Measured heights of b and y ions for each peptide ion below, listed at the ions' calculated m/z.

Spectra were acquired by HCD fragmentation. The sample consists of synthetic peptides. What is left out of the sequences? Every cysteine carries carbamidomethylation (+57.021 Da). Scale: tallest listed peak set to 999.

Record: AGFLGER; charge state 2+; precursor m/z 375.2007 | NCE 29
129.066 110 b2
175.119 260 y1
237.637 20 y4²⁺
276.134 160 b3
304.162 30 y2
311.171 20 y5²⁺
361.183 999 y3
474.267 919 y4
621.336 250 y5
678.357 410 y6

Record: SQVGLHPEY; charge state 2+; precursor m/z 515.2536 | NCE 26
182.081 90 y1
216.098 989 b2
315.166 130 b3
372.188 20 b4
407.708 20 y7²⁺
408.177 170 y3
424.717 20 b8²⁺
471.738 30 y8²⁺
485.272 10 b5
545.235 80 y4
622.331 50 b6
658.320 30 y5
715.341 589 y6
814.409 999 y7
848.426 50 b8

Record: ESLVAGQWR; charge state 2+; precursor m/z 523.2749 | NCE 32
175.119 40 y1
217.082 90 b2
330.166 90 b3
361.198 40 y2
429.234 10 b4
489.257 30 y3
546.278 440 y4
617.315 999 y5
716.384 360 y6
829.468 80 y7
916.500 20 y8

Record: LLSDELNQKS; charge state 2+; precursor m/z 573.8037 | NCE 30
106.050 20 y1
227.175 440 b2
234.145 80 y2
314.207 40 b3
362.203 50 y3
429.234 20 b4
460.720 20 y8²⁺
476.246 120 y4
517.262 70 y9²⁺
558.277 30 b5
589.330 80 y5
671.361 10 b6
718.373 90 y6
785.404 10 b7
833.400 110 y7
913.463 10 b8
920.432 999 y8
1033.516 110 y9

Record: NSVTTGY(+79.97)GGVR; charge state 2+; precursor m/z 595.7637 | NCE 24
175.119 20 y1
202.082 190 b2
301.151 330 b3
388.230 40 y4
395.168 20 y7²⁺
402.198 120 b4
445.692 70 y8²⁺
495.226 100 y9²⁺
538.742 30 y10²⁺
631.260 40 y5
688.281 330 y6
789.329 400 y7
890.377 999 y8
989.445 170 y9

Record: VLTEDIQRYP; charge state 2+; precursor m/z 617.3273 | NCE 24
116.071 200 y1
213.160 639 b2
279.134 90 y2
314.207 120 b3
435.235 170 y3
478.264 240 b8²⁺
511.251 150 y8²⁺
558.277 110 b5
559.796 100 b9²⁺
563.294 240 y4
676.378 180 y5
791.405 320 y6
920.447 240 y7
955.521 160 b8
1021.495 999 y8
1118.584 260 b9

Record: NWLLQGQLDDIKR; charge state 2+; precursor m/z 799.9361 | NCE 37
175.119 395 y1
301.130 999 b2
303.214 99 y2
414.214 856 b3
416.298 406 y3
527.298 44 b4
531.325 406 y4
593.333 11 y10²⁺
646.352 121 y5
759.436 165 y6
887.495 88 y7
944.516 790 y8
1072.575 483 y9
1185.659 724 y10
1298.743 307 y11

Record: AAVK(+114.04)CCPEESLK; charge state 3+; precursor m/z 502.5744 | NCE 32
143.081 260 b2
147.113 120 y1
242.150 60 b3
242.648 20 b4²⁺
260.197 30 y2
322.663 30 b5²⁺
347.229 130 y3
351.687 180 y6²⁺
431.702 40 y7²⁺
476.271 180 y4
484.288 40 b4
511.718 50 y8²⁺
605.314 140 y5
632.787 320 y9²⁺
644.318 60 b5
682.321 130 y10²⁺
702.367 999 y6
717.839 30 y11²⁺
804.349 30 b6
862.398 200 y7
1022.428 290 y8
1264.566 20 y9

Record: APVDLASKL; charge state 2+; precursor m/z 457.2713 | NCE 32
132.102 100 y1
169.097 609 b2
260.197 330 y2
268.166 80 b3
347.229 340 y3
383.193 180 b4
418.266 310 y4
421.753 999 y8²⁺
496.277 210 b5
531.350 290 y5
567.314 60 b6
646.377 809 y6
654.346 20 b7
745.445 549 y7
842.498 120 y8